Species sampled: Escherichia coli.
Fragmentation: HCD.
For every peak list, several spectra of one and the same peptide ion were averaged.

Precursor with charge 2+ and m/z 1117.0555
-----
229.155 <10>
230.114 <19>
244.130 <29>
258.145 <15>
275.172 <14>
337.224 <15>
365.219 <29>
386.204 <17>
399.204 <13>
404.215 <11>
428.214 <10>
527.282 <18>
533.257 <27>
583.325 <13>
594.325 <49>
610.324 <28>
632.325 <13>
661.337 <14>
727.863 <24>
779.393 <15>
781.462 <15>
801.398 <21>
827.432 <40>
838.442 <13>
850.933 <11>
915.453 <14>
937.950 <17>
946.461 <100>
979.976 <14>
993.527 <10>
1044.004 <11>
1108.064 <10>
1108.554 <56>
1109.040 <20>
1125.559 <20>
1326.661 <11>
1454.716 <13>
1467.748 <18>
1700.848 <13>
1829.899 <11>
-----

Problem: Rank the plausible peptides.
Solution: LLDPNRFHDFAQFVEEQK
Chance of being right: 0.99

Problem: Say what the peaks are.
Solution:
m/z 258.145: y2-NH3
m/z 275.172: y2
m/z 386.204: y3-H2O
m/z 404.215: y3
m/z 533.257: y4
m/z 632.325: y5
m/z 727.863: b12(2+)
m/z 779.393: y6
m/z 801.398: b13(2+)
m/z 850.933: b14(2+)
m/z 915.453: b15(2+)
m/z 937.950: y15-NH3(2+)
m/z 946.461: y15(2+)
m/z 979.976: b16(2+)
m/z 993.527: b8
m/z 1044.004: b17(2+)
m/z 1108.554: b9
m/z 1125.559: y9
m/z 1326.661: b11
m/z 1454.716: b12
m/z 1700.848: b14
m/z 1829.899: b15

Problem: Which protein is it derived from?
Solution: RNA polymerase-associated protein RapA (rapA, P60240), residues 330 to 347.

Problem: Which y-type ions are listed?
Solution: y2, y3, y4, y5, y6, y9 and y15.

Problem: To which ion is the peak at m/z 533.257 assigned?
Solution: m/z: 533.257 | Ion: y4 | Description: the last 4 residues (EEQK), charge 1+

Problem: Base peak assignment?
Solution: The m/z 946.461 peak is y15(2+), meaning the last 15 residues (PNRFHDFAQFVEEQK), charge 2+.